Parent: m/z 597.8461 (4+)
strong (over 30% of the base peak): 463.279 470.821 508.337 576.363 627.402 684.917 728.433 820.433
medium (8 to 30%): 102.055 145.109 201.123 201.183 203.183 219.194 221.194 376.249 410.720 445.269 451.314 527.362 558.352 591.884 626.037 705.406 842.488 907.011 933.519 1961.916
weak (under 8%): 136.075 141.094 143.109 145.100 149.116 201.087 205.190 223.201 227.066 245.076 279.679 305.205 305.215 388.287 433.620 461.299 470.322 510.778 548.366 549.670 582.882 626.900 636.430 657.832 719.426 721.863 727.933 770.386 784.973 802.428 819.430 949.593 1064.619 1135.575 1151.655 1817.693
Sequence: (itraq8)-ASIEDLSDAELK(itraq8)GK(itraq8) (confidence 0.99)
Molecular formula: C83[13C]21H178N25[15N]3O34; Calculated mass: 2387.3676 Da; Mass error: -5.1 ppm
Fragment assignments:
- 451.31: y1 +K(itraq8)
- 508.34: y2 +G
- 470.82: y3^2+ +K(itraq8)
- 527.36: y4^2+ +L
- 591.88: y5^2+ +E
- 627.40: y6^2+ +A
- 684.92: y7^2+ +D
- 728.43: y8^2+ +S
- 784.97: y9^2+ +L
- 842.49: y10^2+ +D
- 907.01: y11^2+ +E
- 376.25: b1 +(itraq8)-A
- 463.28: b2 +S
- 576.36: b3 +I
- 705.41: b4 +E
- 820.43: b5 +D
- 933.52: b6 +L
- 1135.58: b8 +SD
- 582.88: y5-H2O^2+
- 719.43: y8-H2O^2+
- 445.27: b2-H2O
- 558.35: b3-H2O
- 802.43: b5-H2O
- 548.37: a3
- 201.09: int(AE)
- 201.12: int(SI)
- 227.07: int(ED-H2O)
- 245.08: int(ED)
- 102.06: imm E
- 305.22: whole tag

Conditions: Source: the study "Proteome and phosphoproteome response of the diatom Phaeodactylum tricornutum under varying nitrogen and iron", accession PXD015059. Source species: Phaeodactylum tricornutum. Experimental condition: material: cells; fraction: fraction 2. These spectra were measured on LTQ Orbitrap Velos.